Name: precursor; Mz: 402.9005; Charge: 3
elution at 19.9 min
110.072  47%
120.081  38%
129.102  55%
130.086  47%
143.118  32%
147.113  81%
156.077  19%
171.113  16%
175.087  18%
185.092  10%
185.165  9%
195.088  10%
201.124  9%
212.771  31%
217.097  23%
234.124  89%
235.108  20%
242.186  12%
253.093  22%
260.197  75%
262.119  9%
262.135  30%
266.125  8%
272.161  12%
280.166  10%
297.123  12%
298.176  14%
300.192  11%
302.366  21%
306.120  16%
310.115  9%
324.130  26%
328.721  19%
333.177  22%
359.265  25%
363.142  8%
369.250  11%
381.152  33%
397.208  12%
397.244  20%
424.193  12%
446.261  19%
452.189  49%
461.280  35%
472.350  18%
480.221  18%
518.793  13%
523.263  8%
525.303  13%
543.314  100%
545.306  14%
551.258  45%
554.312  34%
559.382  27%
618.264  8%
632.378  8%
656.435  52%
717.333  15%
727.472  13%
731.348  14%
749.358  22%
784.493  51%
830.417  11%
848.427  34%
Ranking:
1. VADHGAPSLVLK | high, 99%
PTMs: none
Formula: C54H91N15O16
Theoretical neutral mass: 1205.6768 Da
Precursor mass error: +2.4 ppm
Intensity explained: 60%
Protein: Outer membrane protein assembly factor BamB (bamB, Q5X521)
Location: 176-187
Measured neutral mass: 1205.680 Da
Residues whose order the peaks leave open: none
Ions assigned:
147.11  y1
260.20  y2
359.27  y3
472.35  y4
559.38  y5
656.44  y6
328.72  y6++
727.47  y7
784.49  y8
461.28  y9++
518.79  y10++
554.31  y11++
171.11  b2
480.22  b5
551.26  b6
848.43  b9
129.10  y1-H2O
130.09  y1-NH3
242.19  y2-H2O
545.31  y11-H2O++
717.33  b8-H2O
830.42  b9-H2O
143.12  a2
523.26  a6
185.09  internal-PS
195.09  internal-HG
201.12  internal-SL
253.09  internal-DH
266.13  internal-HGA
280.17  internal-PSL-H2O
298.18  internal-PSL
300.19  internal-SLV
310.12  internal-DHG
324.13  internal-ADH
381.15  internal-ADHG
397.24  internal-PSLV
110.07  imm H

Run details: Sample source (organism): Legionella pneumophila. Proteins were proteolysed with trypsin. Fragment spectra were generated by HCD and measured on Q Exactive.